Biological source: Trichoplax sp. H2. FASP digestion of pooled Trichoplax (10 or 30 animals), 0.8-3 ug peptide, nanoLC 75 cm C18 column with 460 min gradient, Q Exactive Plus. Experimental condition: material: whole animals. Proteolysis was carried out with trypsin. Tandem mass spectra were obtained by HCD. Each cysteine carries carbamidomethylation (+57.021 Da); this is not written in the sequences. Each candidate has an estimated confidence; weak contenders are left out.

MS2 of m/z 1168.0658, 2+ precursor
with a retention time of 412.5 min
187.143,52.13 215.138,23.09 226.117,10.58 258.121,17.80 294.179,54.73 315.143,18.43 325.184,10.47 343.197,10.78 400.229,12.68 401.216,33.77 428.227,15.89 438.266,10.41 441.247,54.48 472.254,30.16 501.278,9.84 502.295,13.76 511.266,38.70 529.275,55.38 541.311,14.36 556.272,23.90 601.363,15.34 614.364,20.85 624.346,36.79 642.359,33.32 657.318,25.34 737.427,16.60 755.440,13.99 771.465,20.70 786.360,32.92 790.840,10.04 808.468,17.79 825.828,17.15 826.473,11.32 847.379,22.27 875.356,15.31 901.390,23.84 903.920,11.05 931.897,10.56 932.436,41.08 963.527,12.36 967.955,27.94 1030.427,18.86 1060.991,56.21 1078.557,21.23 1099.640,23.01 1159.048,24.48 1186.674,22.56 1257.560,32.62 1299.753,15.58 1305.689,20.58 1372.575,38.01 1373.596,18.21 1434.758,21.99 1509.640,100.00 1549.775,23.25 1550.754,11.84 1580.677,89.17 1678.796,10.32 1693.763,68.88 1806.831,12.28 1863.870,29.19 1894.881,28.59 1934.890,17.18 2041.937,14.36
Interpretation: TIWAGILAHDNIEDETDFFK
Certainty: secure, 99%
Modifications: none | Calculated mass: 2334.1168 Da | Precursor mass error: +0.1 ppm | Matched intensity: 83% | Source protein: 10-formyltetrahydrofolate dehydrogenase (TRIADDRAFT_37496, B3RUH8)
Fragment annotation:
187.143,52.13(a2) 215.138,23.09(b2) 226.117,10.58(?) 258.121,17.80(WA internal) 294.179,54.73(y2) 315.143,18.43(WAG internal) 325.184,10.47(?) 343.197,10.78(?) 400.229,12.68(?) 401.216,33.77(b3) 428.227,15.89(IWAG internal) 438.266,10.41(?) 441.247,54.48(y3) 472.254,30.16(b4) 501.278,9.84(a5) 502.295,13.76(?) 511.266,38.70(b5-H2O) 529.275,55.38(b5) 541.311,14.36(?) 556.272,23.90(y4) 601.363,15.34(?) 614.364,20.85(a6) 624.346,36.79(b6-H2O) 642.359,33.32(b6) 657.318,25.34(y5) 737.427,16.60(b7-H2O) 755.440,13.99(b7) 771.465,20.70(?) 786.360,32.92(y6) 790.840,10.04(y13++) 808.468,17.79(b8-H2O) 825.828,17.15(?) 826.473,11.32(b8) 847.379,22.27(y14++) 875.356,15.31(?) 901.390,23.84(y7) 903.920,11.05(y15++) 931.897,10.56(?) 932.436,41.08(y16++) 963.527,12.36(b9) 967.955,27.94(y17++) 1030.427,18.86(y8) 1060.991,56.21(y18++) 1078.557,21.23(b10) 1099.640,23.01(?) 1159.048,24.48(precursor-H2O++) 1186.674,22.56(?) 1257.560,32.62(y10) 1299.753,15.58(?) 1305.689,20.58(b12) 1372.575,38.01(y11) 1373.596,18.21(?) 1434.758,21.99(?) 1509.640,100.00(y12) 1549.775,23.25(b14) 1550.754,11.84(?) 1580.677,89.17(y13) 1678.796,10.32(b15) 1693.763,68.88(y14) 1806.831,12.28(y15) 1863.870,29.19(y16) 1894.881,28.59(b17) 1934.890,17.18(y17) 2041.937,14.36(b18)